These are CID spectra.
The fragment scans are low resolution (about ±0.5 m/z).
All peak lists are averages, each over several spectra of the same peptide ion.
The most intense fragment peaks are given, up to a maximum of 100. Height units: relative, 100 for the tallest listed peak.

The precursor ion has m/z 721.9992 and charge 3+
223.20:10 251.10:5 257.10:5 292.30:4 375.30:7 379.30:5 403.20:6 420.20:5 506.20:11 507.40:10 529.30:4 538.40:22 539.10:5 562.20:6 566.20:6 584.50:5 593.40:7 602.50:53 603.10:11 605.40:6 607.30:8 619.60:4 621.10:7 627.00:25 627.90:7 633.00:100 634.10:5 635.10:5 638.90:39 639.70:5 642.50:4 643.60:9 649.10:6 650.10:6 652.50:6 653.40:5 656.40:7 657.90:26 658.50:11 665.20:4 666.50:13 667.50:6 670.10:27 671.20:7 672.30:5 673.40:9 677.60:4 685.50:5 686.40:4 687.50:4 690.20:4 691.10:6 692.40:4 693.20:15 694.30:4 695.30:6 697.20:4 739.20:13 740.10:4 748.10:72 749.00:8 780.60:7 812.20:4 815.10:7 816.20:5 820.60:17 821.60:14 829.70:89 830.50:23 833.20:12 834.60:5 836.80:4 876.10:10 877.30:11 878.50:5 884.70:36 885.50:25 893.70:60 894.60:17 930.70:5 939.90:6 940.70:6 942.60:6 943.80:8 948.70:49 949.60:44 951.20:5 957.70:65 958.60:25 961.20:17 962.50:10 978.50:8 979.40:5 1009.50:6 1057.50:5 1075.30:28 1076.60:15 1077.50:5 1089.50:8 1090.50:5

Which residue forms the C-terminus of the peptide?
It is lysine (K).

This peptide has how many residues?
Peptide length = 18 residues.

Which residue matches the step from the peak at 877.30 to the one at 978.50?
Observed difference: 101.20. Matching residue: threonine (T). Residue mass: 101.05.

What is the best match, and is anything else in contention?
SYQQYYQKPTGNTVDEDK (99%)

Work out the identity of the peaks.
506.20 = y4, 877.30 = y8, 978.50 = y9, 1075.30 = y10, 538.40 = y10(2+), 602.50 = y11(2+), 666.50 = y12(2+), 748.10 = y13(2+), 893.70 = y15(2+), 957.70 = y16(2+), 638.90 = y16(3+), 693.20 = y17(3+), 251.10 = b2, 670.10 = b5, 833.20 = b6, 961.20 = b7, 1089.50 = b8, 829.70 = b14(2+) or y14(2+), 671.20 = b5 isotope, 979.40 = y9 isotope, 1090.50 = b8 isotope

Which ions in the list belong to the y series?
y4, y8, y9, y10, y11, y12, y13, y15, y16 and y17.

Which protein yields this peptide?
Eukaryotic peptide chain release factor GTP-binding subunit (sup35, O74718), residues 77 to 94.